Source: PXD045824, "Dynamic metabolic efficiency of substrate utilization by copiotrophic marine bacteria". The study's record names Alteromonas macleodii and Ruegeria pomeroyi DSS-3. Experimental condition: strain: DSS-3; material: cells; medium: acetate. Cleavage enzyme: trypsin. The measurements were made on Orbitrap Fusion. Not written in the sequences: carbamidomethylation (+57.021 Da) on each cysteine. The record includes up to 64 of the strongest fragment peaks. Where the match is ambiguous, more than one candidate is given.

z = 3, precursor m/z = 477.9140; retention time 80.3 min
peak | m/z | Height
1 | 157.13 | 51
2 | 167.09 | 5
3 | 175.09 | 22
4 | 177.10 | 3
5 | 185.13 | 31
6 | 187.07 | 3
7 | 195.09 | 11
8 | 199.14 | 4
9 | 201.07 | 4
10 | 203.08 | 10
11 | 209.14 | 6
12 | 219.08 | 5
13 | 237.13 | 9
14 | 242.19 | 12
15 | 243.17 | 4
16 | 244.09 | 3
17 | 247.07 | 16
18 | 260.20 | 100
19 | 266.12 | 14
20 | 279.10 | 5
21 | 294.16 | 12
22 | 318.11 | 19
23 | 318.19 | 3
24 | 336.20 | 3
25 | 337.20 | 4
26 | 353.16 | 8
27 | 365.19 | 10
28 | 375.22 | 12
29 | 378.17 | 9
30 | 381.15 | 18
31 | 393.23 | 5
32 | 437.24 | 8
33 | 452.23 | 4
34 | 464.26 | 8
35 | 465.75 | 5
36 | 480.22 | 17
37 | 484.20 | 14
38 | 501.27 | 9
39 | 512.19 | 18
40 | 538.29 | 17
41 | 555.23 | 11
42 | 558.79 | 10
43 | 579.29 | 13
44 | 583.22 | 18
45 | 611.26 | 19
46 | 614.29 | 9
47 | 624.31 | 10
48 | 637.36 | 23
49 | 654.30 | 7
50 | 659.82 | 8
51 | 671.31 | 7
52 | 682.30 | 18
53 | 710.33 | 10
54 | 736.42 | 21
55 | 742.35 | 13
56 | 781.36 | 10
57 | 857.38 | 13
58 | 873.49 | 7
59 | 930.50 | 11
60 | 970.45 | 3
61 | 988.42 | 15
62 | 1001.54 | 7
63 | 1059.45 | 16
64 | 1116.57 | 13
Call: IAMDAGHVVYDLK (99%)
Modified residues: none; Intensity explained: 67%; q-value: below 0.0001; Species: Ruegeria pomeroyi
Peak annotations: 260.20 y2 +LK; 375.22 y3 +D; 538.29 y4 +Y; 637.36 y5 +V; 736.42 y6 +V; 437.24 y7++ +H; 930.50 y8 +G; 465.75 y8++; 1001.54 y9 +A; 501.27 y9++; 1116.57 y10 +D; 558.79 y10++; 624.31 y11++ +M; 659.82 y12++ +A; 185.13 b2 +IA; 242.19 y2-H2O; 243.17 y2-NH3; 157.13 a2; 167.09 internal GH-CO; 175.09 internal AM-CO; 187.07 internal DA; 195.09 internal GH; 199.14 internal VV; 203.08 internal AM; 209.14 internal HV-CO; 219.08 internal MD-CO; 237.13 internal HV; 244.09 internal DAG; 247.07 internal MD; 266.12 internal AGH; 279.10 internal YD; 294.16 internal GHV; 318.11 internal AMD; 336.20 internal HVV; 365.19 internal AGHV; 378.17 internal VYD; 381.15 internal DAGH; 393.23 internal GHVV